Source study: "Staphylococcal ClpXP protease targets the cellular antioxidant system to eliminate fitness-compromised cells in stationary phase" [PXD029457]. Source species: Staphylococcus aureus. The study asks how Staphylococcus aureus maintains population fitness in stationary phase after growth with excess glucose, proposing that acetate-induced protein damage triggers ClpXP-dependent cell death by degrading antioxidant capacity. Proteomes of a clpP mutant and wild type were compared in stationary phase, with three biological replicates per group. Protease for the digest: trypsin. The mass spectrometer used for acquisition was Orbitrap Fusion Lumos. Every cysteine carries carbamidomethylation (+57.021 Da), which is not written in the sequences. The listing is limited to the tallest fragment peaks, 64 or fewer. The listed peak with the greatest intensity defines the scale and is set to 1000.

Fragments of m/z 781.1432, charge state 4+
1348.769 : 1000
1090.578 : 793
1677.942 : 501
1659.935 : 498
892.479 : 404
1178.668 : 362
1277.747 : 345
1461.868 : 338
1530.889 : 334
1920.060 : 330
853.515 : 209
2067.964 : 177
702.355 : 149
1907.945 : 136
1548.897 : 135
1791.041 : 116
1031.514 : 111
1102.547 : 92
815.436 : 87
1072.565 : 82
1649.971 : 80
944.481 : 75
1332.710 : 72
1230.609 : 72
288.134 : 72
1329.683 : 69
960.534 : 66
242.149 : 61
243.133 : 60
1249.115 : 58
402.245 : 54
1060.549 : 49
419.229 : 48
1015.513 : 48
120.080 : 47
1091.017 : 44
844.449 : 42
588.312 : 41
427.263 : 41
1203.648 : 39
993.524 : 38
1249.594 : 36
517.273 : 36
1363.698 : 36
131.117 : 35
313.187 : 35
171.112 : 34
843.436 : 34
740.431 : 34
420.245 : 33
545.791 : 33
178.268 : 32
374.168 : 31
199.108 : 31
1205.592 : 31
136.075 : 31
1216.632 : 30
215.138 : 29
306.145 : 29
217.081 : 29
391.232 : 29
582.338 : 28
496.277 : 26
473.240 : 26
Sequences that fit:
1. LQAALESDILCPFHYFGVTDYVHQGIK - high
Modified residues: only the fixed ones | Theoretical neutral mass: 3120.5379 Da | Mass error: +1.9 ppm | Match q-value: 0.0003 | Residues the ladder does not order: L1-Q2, A4-I9, P12-Y15, G17-V18, T19-V22, H23-K27
What each peak is:
120.080	imm(F)
136.075	imm(Y)
242.149	b2+
313.187	b3+
427.263	y4-H2O+
582.338	y5+
1031.514	b18++
1060.549	y9+
1091.017	y18++
1216.632	y11+
1363.698	y12+
1907.945	y16+
2067.964	y17+
Probably mixed in: RPVHLHLPIDVAISEIEIPTPFEVTATK [z=4] - y4+ 420.245, b6+ 740.431, b7+ 853.515, y8+ 892.479, y9+ 993.524, y10+ 1090.578, b11+ 1277.747, y12+ 1332.710, b13+ 1461.868, b14+ 1548.897, b15+ 1677.942, b17+ 1920.060